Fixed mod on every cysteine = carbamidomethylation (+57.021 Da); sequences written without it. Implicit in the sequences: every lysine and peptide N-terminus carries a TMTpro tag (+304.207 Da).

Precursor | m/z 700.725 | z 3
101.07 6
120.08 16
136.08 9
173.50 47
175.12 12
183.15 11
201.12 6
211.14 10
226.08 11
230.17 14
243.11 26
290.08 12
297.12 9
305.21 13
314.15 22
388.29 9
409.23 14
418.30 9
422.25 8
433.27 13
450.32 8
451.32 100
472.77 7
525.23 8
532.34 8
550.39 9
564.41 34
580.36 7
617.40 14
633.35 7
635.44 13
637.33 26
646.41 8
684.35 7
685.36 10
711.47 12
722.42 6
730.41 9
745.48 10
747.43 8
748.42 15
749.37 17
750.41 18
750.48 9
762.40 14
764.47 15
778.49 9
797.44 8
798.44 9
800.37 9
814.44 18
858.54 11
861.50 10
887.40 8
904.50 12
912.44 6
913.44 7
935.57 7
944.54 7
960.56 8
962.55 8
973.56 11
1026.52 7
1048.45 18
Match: QVQ[+0.9840]SLTCEVDALK
Posterior probability: 95%
Chemical formula: C78[13C]14H156N18[15N]4O30S
Bonds covered: 9 of 12
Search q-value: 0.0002
Species: Mus musculus
Neutral mass: 2099.153 Da
Fragment ions:
101.07 6 Imm-Q
120.08 16 ?
136.08 9 ?
173.50 47 ?
175.12 12 ?
183.15 11 ?
201.12 6 ?
211.14 10 ?
226.08 11 ?
230.17 14 ?
243.11 26 ?
290.08 12 ?
297.12 9 ?
305.21 13 cleaved tag
314.15 22 ?
388.29 9 ?
409.23 14 ?
418.30 9 ?
422.25 8 ?
433.27 13 b1
450.32 8 ?
451.32 100 y1
472.77 7 ?
525.23 8 ?
532.34 8 b2
550.39 9 ?
564.41 34 y2
580.36 7 ?
617.40 14 ?
633.35 7 ?
635.44 13 y3
637.33 26 ?
646.41 8 ?
684.35 7 ?
685.36 10 ?
711.47 12 ?
722.42 6 ?
730.41 9 b4-H2O
745.48 10 ?
747.43 8 ?
748.42 15 b4
749.37 17 ?
750.41 18 ?
750.48 9 y4
762.40 14 ?
764.47 15 ?
778.49 9 ?
797.44 8 ?
798.44 9 ?
800.37 9 ?
814.44 18 ?
858.54 11 ?
861.50 10 b5
887.40 8 ?
904.50 12 ?
912.44 6 ?
913.44 7 ?
935.57 7 ?
944.54 7 b6-H2O
960.56 8 ?
962.55 8 b6
973.56 11 ?
1026.52 7 ?
1048.45 18 ?

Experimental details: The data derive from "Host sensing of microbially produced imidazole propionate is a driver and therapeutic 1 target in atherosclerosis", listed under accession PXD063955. The biological source of the sample is Mus musculus. The proteins were cleaved with trypsin. Recorded with HCD fragmentation (instrument: Orbitrap Fusion).